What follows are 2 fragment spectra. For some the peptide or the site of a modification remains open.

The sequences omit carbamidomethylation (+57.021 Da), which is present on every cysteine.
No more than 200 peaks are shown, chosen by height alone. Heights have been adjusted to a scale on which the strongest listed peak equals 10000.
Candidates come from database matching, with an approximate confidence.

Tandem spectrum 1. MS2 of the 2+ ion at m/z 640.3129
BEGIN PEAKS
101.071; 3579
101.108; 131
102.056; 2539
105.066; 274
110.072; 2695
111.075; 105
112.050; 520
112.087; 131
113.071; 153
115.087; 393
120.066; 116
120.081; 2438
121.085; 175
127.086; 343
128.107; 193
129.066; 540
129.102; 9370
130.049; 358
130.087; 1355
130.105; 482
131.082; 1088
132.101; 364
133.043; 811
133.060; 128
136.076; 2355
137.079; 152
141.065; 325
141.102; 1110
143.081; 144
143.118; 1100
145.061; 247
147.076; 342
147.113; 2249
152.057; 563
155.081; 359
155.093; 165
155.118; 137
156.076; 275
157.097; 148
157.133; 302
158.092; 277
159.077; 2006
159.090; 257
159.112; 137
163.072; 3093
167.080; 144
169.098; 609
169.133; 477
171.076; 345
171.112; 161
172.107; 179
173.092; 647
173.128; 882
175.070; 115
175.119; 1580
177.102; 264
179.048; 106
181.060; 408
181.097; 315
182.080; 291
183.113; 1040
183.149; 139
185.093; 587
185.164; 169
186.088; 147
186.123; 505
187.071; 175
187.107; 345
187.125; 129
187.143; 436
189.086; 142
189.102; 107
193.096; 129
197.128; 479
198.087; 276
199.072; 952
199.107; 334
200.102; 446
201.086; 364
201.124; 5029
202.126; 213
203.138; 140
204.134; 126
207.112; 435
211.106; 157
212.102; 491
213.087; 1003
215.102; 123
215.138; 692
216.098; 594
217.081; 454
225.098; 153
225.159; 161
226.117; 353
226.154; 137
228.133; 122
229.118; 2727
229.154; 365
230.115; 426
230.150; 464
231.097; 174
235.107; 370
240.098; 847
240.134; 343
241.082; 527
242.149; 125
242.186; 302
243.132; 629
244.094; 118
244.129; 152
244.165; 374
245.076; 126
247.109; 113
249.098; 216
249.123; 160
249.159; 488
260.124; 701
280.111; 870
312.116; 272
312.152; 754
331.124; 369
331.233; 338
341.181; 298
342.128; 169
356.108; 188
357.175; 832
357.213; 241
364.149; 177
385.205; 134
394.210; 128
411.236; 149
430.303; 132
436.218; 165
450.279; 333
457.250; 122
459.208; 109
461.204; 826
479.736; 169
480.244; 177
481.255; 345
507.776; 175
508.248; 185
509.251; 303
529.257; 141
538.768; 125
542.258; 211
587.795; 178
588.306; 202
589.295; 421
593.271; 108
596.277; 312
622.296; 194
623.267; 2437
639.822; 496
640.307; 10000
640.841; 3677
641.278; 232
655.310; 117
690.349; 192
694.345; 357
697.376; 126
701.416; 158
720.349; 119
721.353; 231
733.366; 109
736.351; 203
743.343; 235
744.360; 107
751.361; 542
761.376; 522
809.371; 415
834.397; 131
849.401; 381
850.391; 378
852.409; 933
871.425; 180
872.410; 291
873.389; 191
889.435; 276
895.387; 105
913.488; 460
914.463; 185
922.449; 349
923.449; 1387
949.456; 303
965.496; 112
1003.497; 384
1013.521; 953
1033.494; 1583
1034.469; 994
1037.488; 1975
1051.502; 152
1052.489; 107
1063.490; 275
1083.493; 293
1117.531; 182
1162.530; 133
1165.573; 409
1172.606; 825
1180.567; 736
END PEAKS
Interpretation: VEQATKPSFESG
Probability correct: 0.99
Runners-up: none
Backbone bonds with an ion: 6 of 11
Observed mass: 1278.611 Da
Fragment assignments:
201.124	a2
101.071	imm(Q)
163.072	y2
229.118	b2
102.056	imm(E)
120.081	imm(F)
623.267	y6
1033.494	y10-H2O
923.449	y9
1034.469	y10-NH3
852.409	y8
357.175	b3
461.204	internal PSFE
751.361	y7
145.061	y2-H2O
202.126	a2 isotope
364.149	internal SFE
121.085	imm(F) isotope
211.106	b2-H2O
1051.502	y10
529.257	b5
1162.530	y11-H2O
101.108	imm(K)
834.397	y8-H2O

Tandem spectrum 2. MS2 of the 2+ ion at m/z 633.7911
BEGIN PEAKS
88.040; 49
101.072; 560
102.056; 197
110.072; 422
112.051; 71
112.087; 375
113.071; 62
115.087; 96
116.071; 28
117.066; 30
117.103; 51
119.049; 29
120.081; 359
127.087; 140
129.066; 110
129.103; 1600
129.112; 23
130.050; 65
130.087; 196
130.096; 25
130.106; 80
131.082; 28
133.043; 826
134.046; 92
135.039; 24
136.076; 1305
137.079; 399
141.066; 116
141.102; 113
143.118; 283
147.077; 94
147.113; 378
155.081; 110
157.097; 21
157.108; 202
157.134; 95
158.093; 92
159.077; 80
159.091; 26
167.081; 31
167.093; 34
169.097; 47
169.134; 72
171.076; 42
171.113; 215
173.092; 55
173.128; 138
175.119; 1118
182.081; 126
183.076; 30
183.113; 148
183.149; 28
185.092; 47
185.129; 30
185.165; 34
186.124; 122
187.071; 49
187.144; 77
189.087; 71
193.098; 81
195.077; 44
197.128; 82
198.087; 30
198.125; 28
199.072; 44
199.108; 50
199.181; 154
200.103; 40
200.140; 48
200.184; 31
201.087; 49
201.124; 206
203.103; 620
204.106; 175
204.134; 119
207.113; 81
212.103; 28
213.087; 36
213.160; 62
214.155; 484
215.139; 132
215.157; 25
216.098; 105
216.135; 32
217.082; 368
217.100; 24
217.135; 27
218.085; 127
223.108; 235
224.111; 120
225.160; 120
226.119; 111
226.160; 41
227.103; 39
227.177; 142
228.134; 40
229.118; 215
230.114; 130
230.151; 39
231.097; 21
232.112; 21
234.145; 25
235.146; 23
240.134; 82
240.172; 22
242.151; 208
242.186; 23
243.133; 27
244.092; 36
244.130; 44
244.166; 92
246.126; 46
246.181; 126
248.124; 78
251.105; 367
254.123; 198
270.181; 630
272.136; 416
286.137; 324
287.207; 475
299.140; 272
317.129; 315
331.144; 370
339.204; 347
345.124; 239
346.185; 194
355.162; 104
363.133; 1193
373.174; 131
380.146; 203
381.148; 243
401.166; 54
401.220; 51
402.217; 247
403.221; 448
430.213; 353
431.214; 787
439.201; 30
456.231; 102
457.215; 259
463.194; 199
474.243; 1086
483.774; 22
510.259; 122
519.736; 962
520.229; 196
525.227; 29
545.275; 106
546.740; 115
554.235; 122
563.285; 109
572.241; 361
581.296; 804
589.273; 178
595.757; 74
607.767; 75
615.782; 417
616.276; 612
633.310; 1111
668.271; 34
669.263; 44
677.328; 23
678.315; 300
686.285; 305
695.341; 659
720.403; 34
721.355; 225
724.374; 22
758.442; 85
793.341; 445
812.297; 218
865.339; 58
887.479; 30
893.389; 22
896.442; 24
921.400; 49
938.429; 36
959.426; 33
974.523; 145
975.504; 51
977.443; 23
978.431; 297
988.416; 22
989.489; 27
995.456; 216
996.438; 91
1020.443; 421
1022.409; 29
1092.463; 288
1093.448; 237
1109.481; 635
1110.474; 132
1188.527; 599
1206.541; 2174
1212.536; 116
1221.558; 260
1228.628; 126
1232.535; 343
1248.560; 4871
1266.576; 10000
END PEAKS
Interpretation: no confident match
Observed mass: 1265.568 Da

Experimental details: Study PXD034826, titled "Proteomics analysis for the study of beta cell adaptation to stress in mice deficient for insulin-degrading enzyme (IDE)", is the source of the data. Source organism: Mus musculus. Cleaved with trypsin. Analysis was carried out on timsTOF. Fragments with a clear isotope pattern were recalculated as singly charged ions.